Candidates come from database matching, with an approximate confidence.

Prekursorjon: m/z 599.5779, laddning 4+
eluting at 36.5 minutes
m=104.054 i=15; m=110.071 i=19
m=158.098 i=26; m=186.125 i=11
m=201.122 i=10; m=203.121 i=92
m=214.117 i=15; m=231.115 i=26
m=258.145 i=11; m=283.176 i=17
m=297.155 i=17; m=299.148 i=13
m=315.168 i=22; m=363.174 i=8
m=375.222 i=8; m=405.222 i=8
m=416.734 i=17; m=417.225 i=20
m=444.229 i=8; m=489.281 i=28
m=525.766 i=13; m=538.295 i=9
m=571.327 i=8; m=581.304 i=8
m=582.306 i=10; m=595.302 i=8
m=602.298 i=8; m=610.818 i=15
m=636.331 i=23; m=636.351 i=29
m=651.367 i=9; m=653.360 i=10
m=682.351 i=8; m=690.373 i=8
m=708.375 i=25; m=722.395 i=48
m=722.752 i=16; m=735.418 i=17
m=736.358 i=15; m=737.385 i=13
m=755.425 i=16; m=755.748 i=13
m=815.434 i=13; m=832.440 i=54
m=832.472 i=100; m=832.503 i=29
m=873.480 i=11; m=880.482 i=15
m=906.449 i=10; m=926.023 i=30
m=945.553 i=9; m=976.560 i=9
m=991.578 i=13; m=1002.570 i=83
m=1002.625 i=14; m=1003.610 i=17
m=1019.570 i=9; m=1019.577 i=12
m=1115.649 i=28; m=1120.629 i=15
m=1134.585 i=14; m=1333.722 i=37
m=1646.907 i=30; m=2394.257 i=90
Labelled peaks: {"489.281": "y4+", "636.351": "y5+ +F", "735.418": "y6+ +V", "832.472": "y7+ +P", "416.734": "y7++", "945.553": "y8+ +L", "1002.570": "y9+ +G", "1115.649": "y10+ +L", "926.023": "y18++", "651.367": "y19+++ +T", "722.395": "y22+++ +GGV", "755.425": "y23+++ +V", "231.115": "b2+ +MV", "444.229": "b5+ +GGV", "880.482": "b19++", "815.434": "y7-NH3+", "405.222": "b9-H2O++", "203.121": "a2+", "186.125": "internal GK", "214.117": "internal VGG", "258.145": "internal GVT", "283.176": "internal PGK", "297.155": "internal NTV-H2O", "315.168": "internal NTV", "104.054": "imm. M", "110.071": "imm. H"}
Suggested sequence: MVGGVTPGKGGTTHLGLPVFNTVR
Probability correct: 0.90
Modified residues: none
Formula: C106H175N31O30S
Precursor error: -0.7 ppm
Cleavages seen: 11 of 23
From protein: Succinate--CoA ligase [ADP-forming] subunit alpha (sucD, P0AGF1)

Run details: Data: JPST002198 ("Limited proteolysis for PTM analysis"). Proteins were proteolysed with trypsin. MS/MS acquired on TripleTOF 5600.